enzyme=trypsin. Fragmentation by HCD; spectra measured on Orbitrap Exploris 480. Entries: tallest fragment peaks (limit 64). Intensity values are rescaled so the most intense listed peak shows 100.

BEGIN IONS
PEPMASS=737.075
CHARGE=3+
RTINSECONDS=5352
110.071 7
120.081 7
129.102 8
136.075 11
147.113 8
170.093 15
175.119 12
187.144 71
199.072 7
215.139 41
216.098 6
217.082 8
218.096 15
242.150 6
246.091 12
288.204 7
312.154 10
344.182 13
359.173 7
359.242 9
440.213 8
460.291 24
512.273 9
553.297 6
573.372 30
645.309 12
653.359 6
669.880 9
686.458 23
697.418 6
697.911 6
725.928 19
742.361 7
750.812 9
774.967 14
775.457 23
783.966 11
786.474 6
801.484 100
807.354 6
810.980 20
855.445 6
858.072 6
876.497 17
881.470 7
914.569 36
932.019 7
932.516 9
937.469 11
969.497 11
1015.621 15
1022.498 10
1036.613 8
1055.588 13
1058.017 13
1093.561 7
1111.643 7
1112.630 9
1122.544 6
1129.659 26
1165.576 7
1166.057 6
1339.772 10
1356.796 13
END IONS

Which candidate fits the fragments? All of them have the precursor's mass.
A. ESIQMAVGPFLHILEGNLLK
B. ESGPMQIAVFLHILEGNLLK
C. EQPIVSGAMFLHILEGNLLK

A, which is ESIQMAVGPFLHILEGNLLK.

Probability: 0.99
Peak assignments:
110.07: imm H
120.08: imm F
129.10: y1-18
147.11: y1
187.14: y3(2+)
199.07: b2-18
217.08: b2
312.15: b3-18
359.17: int(MAVG)
440.21: b4-18
697.42: y12(2+)
725.93: y13(2+)
775.46: y14(2+)
786.47: y7
810.98: y15(2+)
876.50: y16(2+)
932.02: y17-17(2+)
932.52: y17-17(2+) isotope
1036.61: y9